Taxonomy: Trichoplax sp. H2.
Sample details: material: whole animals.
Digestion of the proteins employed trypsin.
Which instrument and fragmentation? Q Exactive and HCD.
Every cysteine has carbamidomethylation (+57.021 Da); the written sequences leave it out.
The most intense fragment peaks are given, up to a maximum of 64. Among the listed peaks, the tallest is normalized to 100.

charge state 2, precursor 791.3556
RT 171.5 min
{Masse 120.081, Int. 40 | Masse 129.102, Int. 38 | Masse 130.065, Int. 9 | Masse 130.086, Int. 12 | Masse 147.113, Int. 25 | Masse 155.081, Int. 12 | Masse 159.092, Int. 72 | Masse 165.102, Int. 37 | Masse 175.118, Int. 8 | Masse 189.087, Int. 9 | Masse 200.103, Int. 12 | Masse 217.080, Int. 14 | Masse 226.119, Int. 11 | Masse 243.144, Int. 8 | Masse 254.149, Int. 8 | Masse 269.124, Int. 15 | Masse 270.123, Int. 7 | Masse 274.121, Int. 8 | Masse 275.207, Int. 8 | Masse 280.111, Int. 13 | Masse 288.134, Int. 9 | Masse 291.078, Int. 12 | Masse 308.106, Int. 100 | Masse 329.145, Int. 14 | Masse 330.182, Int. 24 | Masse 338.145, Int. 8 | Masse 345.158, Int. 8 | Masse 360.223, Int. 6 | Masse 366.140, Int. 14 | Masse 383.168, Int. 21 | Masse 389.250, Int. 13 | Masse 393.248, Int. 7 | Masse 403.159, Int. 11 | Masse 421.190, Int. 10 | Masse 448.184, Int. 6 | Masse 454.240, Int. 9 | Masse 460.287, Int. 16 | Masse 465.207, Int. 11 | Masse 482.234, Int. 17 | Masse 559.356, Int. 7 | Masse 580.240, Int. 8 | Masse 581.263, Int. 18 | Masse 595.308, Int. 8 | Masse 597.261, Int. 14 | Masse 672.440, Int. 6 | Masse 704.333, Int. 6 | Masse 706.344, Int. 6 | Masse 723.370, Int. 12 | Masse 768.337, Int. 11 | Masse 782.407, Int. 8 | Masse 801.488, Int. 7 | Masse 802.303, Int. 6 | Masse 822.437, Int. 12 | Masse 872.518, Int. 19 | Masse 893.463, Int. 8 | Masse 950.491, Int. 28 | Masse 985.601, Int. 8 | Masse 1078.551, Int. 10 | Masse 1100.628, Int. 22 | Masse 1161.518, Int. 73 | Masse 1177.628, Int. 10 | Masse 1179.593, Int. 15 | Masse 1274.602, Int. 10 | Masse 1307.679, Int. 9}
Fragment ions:
- y1+ +K, 147.113
- y3+ +NV, 360.223
- y10+, 1161.518
- y10++, 581.263
- y11+ +I, 1274.602
- b2+ +FC, 308.106
- b3+ +I, 421.190
- y1-H2O+, 129.102
- y1-NH3+, 130.086
- a2+, 280.111
- imm. F, 120.081
Putative IDs: {"FCIPDDCTNVNVK": "90%"}
Mods: only the fixed ones
Matched intensity: 34%
Cleavages seen: 4 of 12
Protein: Uncharacterized protein (TRIADDRAFT_62081, B3SCS6)
Precursor neutral mass: 1580.697 Da
Residues the ladder does not order: F1-C2, P4-V10, N11-V12
Further peaks fit a co-eluting peptide: SEWTQGAVQSDFVK, 2+, precursor 791.38. Ions: b2+ 217.080, y3+ 393.248, b3+ 403.159, y5+ 595.308, y6+ 723.370, y7+ 822.437, y9+ 950.491, y10+ 1078.551, y11+ 1179.593